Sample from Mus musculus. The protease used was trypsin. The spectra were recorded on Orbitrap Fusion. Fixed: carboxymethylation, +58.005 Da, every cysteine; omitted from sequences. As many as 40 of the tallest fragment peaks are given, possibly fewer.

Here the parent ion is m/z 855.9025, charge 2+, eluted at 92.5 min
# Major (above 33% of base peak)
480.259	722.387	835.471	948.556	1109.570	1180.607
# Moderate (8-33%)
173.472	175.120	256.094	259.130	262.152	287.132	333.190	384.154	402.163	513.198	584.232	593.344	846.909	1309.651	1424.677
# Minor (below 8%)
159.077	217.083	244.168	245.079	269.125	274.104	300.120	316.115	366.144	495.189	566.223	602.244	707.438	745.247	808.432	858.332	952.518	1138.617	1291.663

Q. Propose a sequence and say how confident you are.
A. GAGTDEACLIEIFASR (confidence 0.99)

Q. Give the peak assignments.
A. 1109.57 y9; 1180.61 y10; 722.39 y6; 835.47 y7; 480.26 y4; 948.56 y8; 593.34 y5; 1309.65 y11; 1424.68 y12; 333.19 y3; 513.20 b6-H2O; 584.23 b7-H2O; 384.15 b5-H2O; 256.09 int GTD-H2O; 262.15 y2; 846.91 parent-H2O^2+; 402.16 b5; 175.12 y1; 858.33 b9-H2O; 274.10 int GTD; 745.25 b8-H2O; 217.08 int TD; 245.08 int DE; 159.08 int GT; 602.24 b7; 269.13 b4-H2O; 316.12 int DEA

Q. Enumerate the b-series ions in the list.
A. b5 and b7.